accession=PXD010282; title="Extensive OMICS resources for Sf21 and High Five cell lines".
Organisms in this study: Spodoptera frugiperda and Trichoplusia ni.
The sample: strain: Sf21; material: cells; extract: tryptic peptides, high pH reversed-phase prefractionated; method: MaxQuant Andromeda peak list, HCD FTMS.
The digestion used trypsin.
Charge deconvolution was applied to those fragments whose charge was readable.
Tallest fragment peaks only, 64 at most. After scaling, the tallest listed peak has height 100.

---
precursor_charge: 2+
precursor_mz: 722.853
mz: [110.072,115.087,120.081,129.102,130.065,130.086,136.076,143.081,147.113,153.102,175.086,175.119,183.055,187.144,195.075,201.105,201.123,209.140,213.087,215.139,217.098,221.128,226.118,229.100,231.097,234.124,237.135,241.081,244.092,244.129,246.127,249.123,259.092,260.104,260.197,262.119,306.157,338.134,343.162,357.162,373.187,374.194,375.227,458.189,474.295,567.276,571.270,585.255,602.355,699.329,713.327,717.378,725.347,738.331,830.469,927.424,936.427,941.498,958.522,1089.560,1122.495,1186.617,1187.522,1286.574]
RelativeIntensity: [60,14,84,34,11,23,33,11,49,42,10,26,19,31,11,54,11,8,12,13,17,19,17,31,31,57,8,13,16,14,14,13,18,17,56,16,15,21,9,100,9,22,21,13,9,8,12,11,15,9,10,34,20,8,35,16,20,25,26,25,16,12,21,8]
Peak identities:
m/z 147.113: y1
m/z 260.197: y2
m/z 375.227: y3
m/z 474.295: y4
m/z 602.355: y5
m/z 717.378: y6
m/z 830.469: y7
m/z 958.522: y8
m/z 1089.560: y9
m/z 1186.617: y10
m/z 259.092: b2
m/z 129.102: y1-H2O
m/z 130.086: y1-NH3
m/z 941.498: y8-NH3
m/z 241.081: b2-H2O
m/z 338.134: b3-H2O
m/z 231.097: a2
m/z 343.162: int(DQV)
m/z 357.162: int(PMQ)
m/z 458.189: int(DQVD)
m/z 713.327: int(PMQIDQ)
Match: EEPMQIDQVDIK
Probability: 99%
Modified residues: none | Elemental formula: C61H101N15O23S | Intensity explained: 39% | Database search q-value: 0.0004 | Precursor neutral mass: 1443.691 Da | Residues the ladder does not order: none